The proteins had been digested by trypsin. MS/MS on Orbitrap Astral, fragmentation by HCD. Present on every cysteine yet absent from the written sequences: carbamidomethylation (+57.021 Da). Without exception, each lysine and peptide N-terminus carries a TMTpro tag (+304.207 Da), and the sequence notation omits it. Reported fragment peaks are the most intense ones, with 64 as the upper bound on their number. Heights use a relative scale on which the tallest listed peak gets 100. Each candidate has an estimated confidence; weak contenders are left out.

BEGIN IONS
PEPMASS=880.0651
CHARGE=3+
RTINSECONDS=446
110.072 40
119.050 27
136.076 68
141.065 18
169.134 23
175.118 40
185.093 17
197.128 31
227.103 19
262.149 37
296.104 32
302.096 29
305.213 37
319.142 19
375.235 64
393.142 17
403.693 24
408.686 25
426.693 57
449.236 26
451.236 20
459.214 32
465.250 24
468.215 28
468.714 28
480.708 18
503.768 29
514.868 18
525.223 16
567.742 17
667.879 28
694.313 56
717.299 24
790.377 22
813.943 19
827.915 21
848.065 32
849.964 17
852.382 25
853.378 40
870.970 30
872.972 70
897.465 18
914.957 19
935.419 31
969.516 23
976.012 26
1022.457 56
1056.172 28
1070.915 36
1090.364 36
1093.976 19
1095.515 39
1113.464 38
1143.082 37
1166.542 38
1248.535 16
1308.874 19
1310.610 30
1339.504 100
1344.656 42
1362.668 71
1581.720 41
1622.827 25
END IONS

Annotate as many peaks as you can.
175.118 y1 | 262.149 y2 | 375.235 y3 | 790.377 y7 | 1095.515 y10 | 1166.542 y11 | 1362.668 y13 | 465.250 b1 | 694.313 b4 | 852.382 b6 | 1113.464 b8 | 1344.656 y13-18 | 935.419 b7-18 | 136.076 imm(Y) | 305.213 whole tag

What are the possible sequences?
CGGDGTTCYPVAGTFDANDLSR (confidence 99%)

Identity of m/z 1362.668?
The ion y13 gives the peak at m/z 1362.668; it corresponds to the last 13 residues (PVAGTFDANDLSR), charge 1+.

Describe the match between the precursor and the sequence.
The theoretical value, m/z 880.0659, yields a relative error of -1.0 ppm.

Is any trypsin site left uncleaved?
Zero missed sites.

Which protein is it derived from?
Papilin (PAPLN, O95428), residues 175 to 196.